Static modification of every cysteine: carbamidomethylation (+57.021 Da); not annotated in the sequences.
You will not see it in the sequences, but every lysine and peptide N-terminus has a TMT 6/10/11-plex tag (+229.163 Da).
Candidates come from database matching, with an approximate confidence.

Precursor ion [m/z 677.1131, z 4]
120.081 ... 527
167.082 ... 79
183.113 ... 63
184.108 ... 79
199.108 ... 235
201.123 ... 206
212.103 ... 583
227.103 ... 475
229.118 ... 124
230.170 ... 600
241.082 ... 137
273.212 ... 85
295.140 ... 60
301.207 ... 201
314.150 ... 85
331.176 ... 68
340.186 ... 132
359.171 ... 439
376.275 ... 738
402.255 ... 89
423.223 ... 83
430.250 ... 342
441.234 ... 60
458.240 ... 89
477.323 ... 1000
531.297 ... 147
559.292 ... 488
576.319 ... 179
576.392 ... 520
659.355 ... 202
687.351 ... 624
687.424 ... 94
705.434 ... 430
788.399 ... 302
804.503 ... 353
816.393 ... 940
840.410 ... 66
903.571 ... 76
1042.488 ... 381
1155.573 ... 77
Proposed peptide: AEEQEPELTSTPNFVVEVTK
Conf.: 99%
Calculated monoisotopic mass: 2704.4213 Da
Matched intensity: 93%
Cleavages seen: 13 of 19
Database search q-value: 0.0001
Protein match: Complement component 1 Q subcomponent-binding protein, mitochondrial (C1qbp, Q8R5L1)
Stretches of unproven order: P6-E7, T9-F14
Peaks accounted for: imm(F) (120.081) | internal VT-H2O (183.113) | internal PN-CO (184.108) | internal TP (199.108) | internal VT (201.123) | internal PN (212.103) | internal EP (227.103) | internal VE (229.118) | intact tag (230.170) | a1 (273.212) | b1 (301.207) | internal PEL (340.186) | internal PNF (359.171) | y1 (376.275) | a2 (402.255) | b2 (430.250) | internal PELT (441.234) | internal PNFV (458.240) | y2 (477.323) | a3 (531.297) | b3 (559.292) | y3 (576.392) | a4 (659.355) | b4 (687.351) | y4-H2O (687.424) | y4 (705.434) | a5 (788.399) | y5 (804.503) | b5 (816.393) | y6 (903.571) | b7 (1042.488) | b8 (1155.573)

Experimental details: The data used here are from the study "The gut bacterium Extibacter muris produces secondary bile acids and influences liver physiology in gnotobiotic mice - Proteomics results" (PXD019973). Origin (species): Mus musculus. Sample details: material: liver. Protease: trypsin. The instrument used was Q Exactive HF.